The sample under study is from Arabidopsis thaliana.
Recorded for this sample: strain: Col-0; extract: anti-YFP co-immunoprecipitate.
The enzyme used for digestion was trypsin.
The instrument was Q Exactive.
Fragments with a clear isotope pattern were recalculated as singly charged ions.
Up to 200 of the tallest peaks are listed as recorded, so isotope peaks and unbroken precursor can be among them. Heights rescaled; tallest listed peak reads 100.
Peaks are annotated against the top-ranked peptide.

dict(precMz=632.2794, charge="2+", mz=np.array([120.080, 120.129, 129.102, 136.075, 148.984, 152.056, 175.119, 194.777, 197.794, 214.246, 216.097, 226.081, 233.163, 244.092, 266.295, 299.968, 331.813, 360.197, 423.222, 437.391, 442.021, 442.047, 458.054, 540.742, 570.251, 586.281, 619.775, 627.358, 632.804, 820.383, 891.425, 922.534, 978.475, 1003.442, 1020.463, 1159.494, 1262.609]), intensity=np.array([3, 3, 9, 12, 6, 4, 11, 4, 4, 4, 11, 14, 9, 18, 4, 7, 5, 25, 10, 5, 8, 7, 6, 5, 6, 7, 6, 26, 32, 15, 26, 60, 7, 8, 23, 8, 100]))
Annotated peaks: F immonium = 120.080 | y1-H2O = 129.102 | Y immonium = 136.075 | a2 = 216.097 | b2-H2O = 226.081 | b2 = 244.092 | y3 = 423.222 | y4 = 586.281 | y6 = 820.383 | y7 = 891.425 | y8-NH3 = 1003.442 | y8 = 1020.463
Peptide: NEEAAYYFEK 0.99
Calculated mass: 1262.5455 Da
Residues whose order the peaks leave open: N1-E2, A5-Y6, F8-K10